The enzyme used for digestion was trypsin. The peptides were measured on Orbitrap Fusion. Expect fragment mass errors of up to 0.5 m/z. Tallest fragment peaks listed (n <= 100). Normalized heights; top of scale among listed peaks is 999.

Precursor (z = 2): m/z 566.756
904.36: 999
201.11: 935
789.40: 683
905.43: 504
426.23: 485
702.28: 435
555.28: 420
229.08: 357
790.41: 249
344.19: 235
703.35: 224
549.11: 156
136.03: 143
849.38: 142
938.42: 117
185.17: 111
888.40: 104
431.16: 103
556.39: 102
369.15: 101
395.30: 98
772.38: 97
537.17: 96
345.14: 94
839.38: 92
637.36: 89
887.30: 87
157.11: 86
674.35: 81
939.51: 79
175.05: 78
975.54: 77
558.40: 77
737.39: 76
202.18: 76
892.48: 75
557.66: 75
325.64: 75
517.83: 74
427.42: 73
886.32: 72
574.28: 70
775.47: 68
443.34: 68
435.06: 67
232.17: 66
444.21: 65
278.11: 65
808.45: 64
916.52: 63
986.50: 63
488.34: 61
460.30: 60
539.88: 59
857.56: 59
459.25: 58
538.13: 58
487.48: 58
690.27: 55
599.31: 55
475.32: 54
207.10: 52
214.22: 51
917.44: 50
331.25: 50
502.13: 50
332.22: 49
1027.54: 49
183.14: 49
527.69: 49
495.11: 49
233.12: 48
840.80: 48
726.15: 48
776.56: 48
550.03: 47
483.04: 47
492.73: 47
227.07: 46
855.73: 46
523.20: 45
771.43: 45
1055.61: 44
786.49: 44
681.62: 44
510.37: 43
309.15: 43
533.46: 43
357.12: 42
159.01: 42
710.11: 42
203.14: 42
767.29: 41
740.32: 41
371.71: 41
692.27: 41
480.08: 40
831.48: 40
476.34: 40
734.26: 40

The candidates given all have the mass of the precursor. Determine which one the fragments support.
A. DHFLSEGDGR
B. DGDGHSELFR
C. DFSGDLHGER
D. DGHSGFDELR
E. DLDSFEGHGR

The answer is E. b and y ions matched: 5 for A, 4 for B, 4 for C, 3 for D and 14 for E.

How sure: 0.99
Peak labels: 175.05 y1+; 232.17 y2+; 369.15 y3+; 426.23 y4+; 555.28 y5+; 702.28 y6+; 789.40 y7+; 395.30 y7++; 904.36 y8+; 229.08 b2+; 344.19 b3+; 431.16 b4+; 157.11 y1-H2O+; 537.17 y5-H2O+; 771.43 y7-H2O+; 772.38 y7-NH3+; 886.32 y8-H2O+; 887.30 y8-NH3+; 201.11 a2+; 427.42 y4+ isotope; 556.39 y5+ isotope; 703.35 y6+ isotope; 790.41 y7+ isotope; 905.43 y8+ isotope